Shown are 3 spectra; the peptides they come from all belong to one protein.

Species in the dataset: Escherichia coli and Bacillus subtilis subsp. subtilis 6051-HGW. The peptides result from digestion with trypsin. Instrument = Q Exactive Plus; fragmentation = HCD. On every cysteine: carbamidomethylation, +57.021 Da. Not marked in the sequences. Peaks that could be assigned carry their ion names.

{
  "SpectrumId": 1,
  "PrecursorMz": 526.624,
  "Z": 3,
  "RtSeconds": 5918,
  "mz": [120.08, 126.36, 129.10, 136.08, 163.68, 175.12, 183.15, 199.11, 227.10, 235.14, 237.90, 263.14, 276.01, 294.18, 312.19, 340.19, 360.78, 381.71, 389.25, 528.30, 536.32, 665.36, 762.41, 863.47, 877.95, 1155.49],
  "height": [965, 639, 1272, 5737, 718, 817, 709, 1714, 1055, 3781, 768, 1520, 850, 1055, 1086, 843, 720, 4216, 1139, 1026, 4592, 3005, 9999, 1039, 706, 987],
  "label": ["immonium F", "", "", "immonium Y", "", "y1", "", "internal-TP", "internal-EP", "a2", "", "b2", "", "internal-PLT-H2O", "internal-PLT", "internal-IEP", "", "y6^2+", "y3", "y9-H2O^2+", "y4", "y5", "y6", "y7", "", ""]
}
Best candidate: VYIEPLTPEFLTR
Confidence in the match: 0.99
Next best: none close

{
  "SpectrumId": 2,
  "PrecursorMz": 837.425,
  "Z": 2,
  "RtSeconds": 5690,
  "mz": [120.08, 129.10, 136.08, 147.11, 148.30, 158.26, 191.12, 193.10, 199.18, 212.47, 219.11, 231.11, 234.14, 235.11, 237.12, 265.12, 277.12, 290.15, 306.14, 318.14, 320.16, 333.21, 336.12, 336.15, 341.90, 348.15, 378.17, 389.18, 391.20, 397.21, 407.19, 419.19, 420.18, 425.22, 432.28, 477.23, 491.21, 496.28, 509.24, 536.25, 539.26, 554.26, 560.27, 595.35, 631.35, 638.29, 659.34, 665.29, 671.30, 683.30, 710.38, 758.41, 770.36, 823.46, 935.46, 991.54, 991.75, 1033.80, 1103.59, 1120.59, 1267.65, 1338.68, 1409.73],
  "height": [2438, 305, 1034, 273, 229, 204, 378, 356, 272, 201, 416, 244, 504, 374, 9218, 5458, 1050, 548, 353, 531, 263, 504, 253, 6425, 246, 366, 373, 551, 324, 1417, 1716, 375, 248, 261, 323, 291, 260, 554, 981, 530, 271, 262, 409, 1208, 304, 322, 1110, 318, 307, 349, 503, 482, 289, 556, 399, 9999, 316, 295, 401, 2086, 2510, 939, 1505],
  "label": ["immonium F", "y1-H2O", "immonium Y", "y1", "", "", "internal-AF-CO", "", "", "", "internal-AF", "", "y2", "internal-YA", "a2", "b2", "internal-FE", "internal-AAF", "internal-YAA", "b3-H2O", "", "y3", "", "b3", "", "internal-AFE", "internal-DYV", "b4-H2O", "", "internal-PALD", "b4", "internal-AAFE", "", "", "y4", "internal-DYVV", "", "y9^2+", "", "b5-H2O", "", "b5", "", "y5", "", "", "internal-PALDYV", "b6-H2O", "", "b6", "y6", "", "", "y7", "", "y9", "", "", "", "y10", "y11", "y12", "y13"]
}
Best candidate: TYAAFEPALDYVVSK
Confidence in the match: 0.99
Next best: none close

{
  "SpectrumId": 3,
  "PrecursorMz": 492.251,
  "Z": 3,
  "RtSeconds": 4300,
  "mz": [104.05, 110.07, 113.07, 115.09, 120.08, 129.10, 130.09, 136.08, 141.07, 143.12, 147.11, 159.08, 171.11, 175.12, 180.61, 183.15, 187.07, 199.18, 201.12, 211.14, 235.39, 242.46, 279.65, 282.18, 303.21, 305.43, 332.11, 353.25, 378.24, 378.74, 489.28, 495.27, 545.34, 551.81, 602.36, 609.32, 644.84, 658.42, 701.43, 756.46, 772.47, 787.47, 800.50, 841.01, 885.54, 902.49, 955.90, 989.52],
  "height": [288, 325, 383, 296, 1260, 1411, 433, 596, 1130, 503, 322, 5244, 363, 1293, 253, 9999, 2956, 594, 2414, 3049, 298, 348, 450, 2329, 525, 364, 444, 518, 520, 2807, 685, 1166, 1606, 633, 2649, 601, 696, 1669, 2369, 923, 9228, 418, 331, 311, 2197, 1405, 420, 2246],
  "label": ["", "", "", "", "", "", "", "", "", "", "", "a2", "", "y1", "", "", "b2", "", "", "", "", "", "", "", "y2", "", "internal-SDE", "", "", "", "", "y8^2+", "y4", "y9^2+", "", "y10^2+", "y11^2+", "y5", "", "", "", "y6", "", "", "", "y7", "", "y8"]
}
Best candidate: DAADISDELLEKR
Confidence in the match: 0.99
Next best: none close

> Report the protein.
Carbamoyl phosphate synthase pyrimidine-specific large chain (pyrAB, P25994, Bacillus subtilis).

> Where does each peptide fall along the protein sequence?
VYIEPLTPEFLTR (64-76), TYAAFEPALDYVVSK (342-356), DAADISDELLEKR (411-423).

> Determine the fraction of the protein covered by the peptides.
4% coverage, from 41 of 1071 residues.